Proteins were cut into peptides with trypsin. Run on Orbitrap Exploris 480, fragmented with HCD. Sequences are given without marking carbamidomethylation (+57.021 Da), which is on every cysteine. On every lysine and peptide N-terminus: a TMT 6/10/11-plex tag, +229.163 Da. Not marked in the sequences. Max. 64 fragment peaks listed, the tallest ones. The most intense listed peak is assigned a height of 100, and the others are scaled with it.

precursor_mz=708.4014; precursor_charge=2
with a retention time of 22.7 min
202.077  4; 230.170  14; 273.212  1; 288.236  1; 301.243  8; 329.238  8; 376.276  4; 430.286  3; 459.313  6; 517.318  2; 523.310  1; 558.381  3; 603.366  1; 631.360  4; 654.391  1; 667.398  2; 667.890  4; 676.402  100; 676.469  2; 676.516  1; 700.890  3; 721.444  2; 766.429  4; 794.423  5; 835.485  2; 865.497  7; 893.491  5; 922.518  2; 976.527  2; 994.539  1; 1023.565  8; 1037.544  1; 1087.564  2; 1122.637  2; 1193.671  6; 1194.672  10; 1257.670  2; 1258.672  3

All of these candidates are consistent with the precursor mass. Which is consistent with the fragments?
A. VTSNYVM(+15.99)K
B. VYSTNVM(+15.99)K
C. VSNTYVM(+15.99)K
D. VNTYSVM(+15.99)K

Candidate A, VTSNYVM(+15.99)K. The number of matched b and y ions is 9 for A, 6 for B, 7 for C and 6 for D.

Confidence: high, 99%
What each peak is: 676.40 p-CH4SO²⁺, 230.17 whole tag, 329.24 b1, 1023.57 y7-CH4SO, 301.24 a1, 865.50 a6, 459.31 y2-CH4SO, 794.42 b5, 893.49 b6, 766.43 a5, 376.28 y1, 631.36 b4, 558.38 y3-CH4SO, 430.29 b2, 922.52 y6-CH4SO, 1087.56 y7, 517.32 b3, 721.44 y4-CH4SO, 835.49 y5-CH4SO, 976.53 b7-CH4SO, 603.37 a4, 523.31 y2